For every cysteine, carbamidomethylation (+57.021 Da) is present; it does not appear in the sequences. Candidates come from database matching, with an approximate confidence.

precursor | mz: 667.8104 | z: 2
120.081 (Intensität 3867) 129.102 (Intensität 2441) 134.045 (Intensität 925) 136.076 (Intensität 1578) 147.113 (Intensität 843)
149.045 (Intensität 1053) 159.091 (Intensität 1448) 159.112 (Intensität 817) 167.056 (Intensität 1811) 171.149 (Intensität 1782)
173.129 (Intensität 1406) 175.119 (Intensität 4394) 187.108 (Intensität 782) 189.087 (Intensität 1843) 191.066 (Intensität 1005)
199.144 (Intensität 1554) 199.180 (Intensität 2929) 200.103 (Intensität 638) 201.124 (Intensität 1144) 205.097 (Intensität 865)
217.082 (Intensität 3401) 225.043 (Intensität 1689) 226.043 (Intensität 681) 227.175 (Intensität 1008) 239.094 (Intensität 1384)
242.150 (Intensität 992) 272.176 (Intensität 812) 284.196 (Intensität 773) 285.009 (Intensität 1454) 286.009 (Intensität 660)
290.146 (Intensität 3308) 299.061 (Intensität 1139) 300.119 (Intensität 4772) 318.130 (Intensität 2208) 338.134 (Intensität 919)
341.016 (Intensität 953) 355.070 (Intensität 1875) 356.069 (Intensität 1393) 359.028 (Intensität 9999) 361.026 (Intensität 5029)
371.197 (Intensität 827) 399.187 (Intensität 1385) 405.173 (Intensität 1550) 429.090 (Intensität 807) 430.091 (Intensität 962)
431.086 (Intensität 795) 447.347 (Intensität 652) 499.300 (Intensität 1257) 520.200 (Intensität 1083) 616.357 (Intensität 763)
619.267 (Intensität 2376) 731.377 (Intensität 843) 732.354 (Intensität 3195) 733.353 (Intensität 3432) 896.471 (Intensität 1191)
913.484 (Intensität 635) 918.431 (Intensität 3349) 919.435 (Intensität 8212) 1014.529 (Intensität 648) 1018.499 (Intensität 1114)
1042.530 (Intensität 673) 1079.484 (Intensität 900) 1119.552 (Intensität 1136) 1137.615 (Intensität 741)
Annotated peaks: y1 = 175.119; y2 = 290.146; y3 = 405.173; y4 = 520.200; y5 = 619.267; y6 = 732.354; y7 = 918.431; b2 = 217.082; b3 = 318.130; b3-H2O = 300.119; b4-H2O = 399.187; a2 = 189.087; W immonium = 159.091
Call: SETVWIVDDDR [99%]
PTMs: none; Formula: C57H87N15O22; Precursor mass error: -6.6 ppm; Intensity explained: 30%; Bonds covered: 9 of 10; Neutral mass: 1333.606 Da; Residues whose order the peaks leave open: S1-E2

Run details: The protease here was trypsin. Measured on Q Exactive Plus (HCD).